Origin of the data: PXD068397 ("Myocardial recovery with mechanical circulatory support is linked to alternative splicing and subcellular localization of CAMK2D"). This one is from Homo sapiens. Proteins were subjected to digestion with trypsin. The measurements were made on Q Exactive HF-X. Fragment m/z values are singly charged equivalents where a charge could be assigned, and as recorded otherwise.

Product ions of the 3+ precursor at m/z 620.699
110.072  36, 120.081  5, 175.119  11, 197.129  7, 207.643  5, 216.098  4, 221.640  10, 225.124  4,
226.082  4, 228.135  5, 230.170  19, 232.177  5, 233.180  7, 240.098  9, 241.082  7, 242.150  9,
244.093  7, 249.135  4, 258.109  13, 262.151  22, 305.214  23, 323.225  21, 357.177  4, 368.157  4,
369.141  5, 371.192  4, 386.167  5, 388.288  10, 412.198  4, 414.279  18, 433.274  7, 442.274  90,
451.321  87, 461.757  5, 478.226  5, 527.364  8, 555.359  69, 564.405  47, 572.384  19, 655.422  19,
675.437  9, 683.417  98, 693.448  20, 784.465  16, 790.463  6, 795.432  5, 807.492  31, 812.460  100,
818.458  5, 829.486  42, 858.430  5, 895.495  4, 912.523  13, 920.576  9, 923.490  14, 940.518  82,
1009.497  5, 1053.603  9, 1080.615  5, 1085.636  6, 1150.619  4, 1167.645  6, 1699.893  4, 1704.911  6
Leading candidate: [TMTpro]-HLQEQLNELK[TMTpro] (near certain)
Modified residues: a TMTpro tag on the N-terminus and a TMTpro tag on K10; Molecular formula: C70[13C]14H140N18[15N]4O24; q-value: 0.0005; From protein: Merlin (NF2, P35240); Taxon: Homo sapiens; Stretches of unproven order: none
Matched peaks:
m/z 110.07: Imm-H
m/z 216.10: int. NE-CO
m/z 221.64: b1²⁺
m/z 226.08: int. NE-H2O
m/z 228.14: int. LN
m/z 240.10: int. QE-H2O
m/z 242.15: int. LQ
m/z 244.09: int. NE
m/z 258.11: int. QE
m/z 305.21: tag ion
m/z 357.18: int. LNE
m/z 368.16: int. QEQ-H2O
m/z 371.19: int. LQE
m/z 386.17: int. QEQ
m/z 414.28: a1
m/z 442.27: b1
m/z 451.32: y1
m/z 461.76: b5-H2O²⁺
m/z 527.36: a2
m/z 555.36: b2
m/z 564.41: y2
m/z 655.42: a3
m/z 675.44: y3-H2O
m/z 683.42: b3
m/z 693.45: y3
m/z 784.47: a4
m/z 790.46: y4-NH3
m/z 795.43: b4-NH3
m/z 807.49: y4
m/z 812.46: b4
m/z 912.52: a5
m/z 920.58: y5
m/z 923.49: b5-NH3
m/z 940.52: b5
m/z 1053.60: b6
m/z 1150.62: b7-NH3
m/z 1167.65: b7